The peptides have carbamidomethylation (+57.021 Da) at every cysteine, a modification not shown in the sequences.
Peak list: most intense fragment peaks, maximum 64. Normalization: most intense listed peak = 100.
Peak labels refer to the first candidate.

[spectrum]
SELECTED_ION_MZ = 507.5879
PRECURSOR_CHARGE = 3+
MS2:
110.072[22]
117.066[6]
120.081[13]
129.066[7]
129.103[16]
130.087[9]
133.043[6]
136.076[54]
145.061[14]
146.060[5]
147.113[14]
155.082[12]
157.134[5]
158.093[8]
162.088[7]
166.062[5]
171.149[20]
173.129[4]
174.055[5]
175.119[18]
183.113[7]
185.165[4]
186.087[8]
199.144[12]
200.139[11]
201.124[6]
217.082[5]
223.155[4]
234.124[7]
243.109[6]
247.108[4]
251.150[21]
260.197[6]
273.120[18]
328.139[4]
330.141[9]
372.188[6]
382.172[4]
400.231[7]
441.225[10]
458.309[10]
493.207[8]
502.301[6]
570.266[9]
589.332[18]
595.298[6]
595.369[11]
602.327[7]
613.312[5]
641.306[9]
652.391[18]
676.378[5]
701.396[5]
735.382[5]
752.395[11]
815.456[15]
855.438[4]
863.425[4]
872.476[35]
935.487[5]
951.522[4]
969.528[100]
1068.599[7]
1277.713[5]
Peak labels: immonium H (110.072), y1-H2O (129.103), y1-NH3 (130.087), immonium Y (136.076), y1 (147.113), a2 (223.155), b2 (251.150), y2 (260.197), int SNQ (330.141), b3 (441.225), int QYSN (493.207), y4 (502.301), b4 (570.266), y5 (589.332), a5 (613.312), b5 (641.306), y6 (752.395), y7-NH3 (863.425)
Interpretation: LHW[Trp->Kynurenin]EAQYSNQIK (0.90)
Modified residues: oxidation to kynurenine on W3
Precursor error: -0.0 ppm
Intensity explained: 33%
Bond coverage: 9 of 11
Protein's organism: Spodoptera frugiperda

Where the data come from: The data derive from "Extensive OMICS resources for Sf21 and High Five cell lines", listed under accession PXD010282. The study covers Spodoptera frugiperda and Trichoplusia ni. The sample: strain: Sf21; material: cells; extract: tryptic peptides, high pH reversed-phase prefractionated; method: MaxQuant Andromeda peak list, HCD FTMS. Enzymatic digestion was performed using trypsin. Charge deconvolution was applied to those fragments whose charge was readable.